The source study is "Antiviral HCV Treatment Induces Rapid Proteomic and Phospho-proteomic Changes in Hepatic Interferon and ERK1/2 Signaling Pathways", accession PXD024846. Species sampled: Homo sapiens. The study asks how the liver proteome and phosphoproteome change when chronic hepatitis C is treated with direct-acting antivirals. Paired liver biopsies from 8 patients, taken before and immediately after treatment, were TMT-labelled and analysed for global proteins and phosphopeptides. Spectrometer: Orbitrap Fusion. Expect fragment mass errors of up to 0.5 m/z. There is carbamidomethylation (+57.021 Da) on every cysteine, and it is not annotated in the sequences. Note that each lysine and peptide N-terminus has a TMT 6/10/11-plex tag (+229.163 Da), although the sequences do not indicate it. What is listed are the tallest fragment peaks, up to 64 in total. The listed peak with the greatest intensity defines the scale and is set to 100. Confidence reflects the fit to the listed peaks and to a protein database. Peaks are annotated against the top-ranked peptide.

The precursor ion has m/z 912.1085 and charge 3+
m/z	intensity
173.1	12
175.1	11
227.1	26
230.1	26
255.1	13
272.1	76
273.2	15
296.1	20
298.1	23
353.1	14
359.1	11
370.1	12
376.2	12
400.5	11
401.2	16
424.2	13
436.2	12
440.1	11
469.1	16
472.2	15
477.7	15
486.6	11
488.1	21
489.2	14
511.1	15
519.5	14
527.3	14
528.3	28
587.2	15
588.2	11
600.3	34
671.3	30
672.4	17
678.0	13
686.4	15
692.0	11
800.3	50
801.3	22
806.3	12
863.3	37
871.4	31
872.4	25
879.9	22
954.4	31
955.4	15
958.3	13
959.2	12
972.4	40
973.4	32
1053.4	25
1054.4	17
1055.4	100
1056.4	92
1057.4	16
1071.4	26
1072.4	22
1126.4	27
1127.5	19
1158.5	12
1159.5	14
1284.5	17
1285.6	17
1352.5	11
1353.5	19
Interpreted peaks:
- y1+, 175.1
- y2-NH3+, 255.1
- y2+, 272.1
- b1+, 359.1
- y3+, 401.2
- b2+, 472.2
- y4+, 488.1
- y10++, 528.3
- y5+, 587.2
- b3+, 600.3
- b4+, 671.3
- b4+ isotope, 672.4
- y6+, 686.4
- y7+ or b5+, 800.3
- b6+, 871.4
- b7-H2O+, 954.4
- y9+, 958.3
- b7+, 972.4
- b8-H2O+, 1053.4
- b8-H2O+ isotope, 1054.4
- y10+, 1055.4
- b8+, 1071.4
- b8+ isotope, 1072.4
- y11+, 1126.4
- y11+ isotope, 1127.5
- b9+, 1158.5
- b11-H3PO4+, 1284.5
- b11-H3PO4+ isotope, 1285.6
- y13+, 1352.5
Putative peptide: ELQAEATVSGS(+79.97)PEAPGTNVVSEPR
Assignment confidence: good
Lower-ranked matches: ELQAEATVS(+79.97)GSPEAPGTNVVSEPR (speculative)
Positional isomers that this scan does not fully resolve.
Mods: phosphorylation on S11 | Explained intensity: 54% | Bond coverage: 18 of 23 | Protein match: UBX domain-containing protein 6 (UBXN6, Q9BZV1) | Protein's organism: Homo sapiens | Observed mass: 2733.304 Da | Order taken from the database: E5-A6, G10-S11, P12-E13, G16-N18